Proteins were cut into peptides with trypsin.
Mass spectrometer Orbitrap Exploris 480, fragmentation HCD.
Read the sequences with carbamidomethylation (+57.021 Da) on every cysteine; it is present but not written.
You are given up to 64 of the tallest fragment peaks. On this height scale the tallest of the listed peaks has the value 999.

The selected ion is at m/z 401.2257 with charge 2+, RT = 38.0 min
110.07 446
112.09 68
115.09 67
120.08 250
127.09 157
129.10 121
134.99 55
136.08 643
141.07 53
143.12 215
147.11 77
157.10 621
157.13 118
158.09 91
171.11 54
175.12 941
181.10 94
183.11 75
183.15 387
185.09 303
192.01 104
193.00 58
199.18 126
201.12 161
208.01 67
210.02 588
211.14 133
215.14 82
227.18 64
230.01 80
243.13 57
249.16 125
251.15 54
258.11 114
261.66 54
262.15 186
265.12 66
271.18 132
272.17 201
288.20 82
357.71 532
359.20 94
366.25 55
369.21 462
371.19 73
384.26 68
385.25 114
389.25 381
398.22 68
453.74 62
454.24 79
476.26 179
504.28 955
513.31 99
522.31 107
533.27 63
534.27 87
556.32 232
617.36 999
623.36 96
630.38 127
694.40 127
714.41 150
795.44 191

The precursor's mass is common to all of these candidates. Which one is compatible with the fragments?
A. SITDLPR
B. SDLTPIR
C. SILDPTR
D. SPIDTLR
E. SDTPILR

D
Count of matched b and y ions: 6 for A, 5 for B, 4 for C, 8 for D and 4 for E.

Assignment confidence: 99%
Annotation: 175.12 y1, 288.20 y2, 389.25 y3, 504.28 y4, 617.36 y5, 714.41 y6, 357.71 y6++, 185.09 b2, 158.09 y1-NH3, 271.18 y2-NH3, 157.10 a2, 183.15 int(PI-CO), 211.14 int(PI), 215.14 int(TL), 112.09 imm R-NH3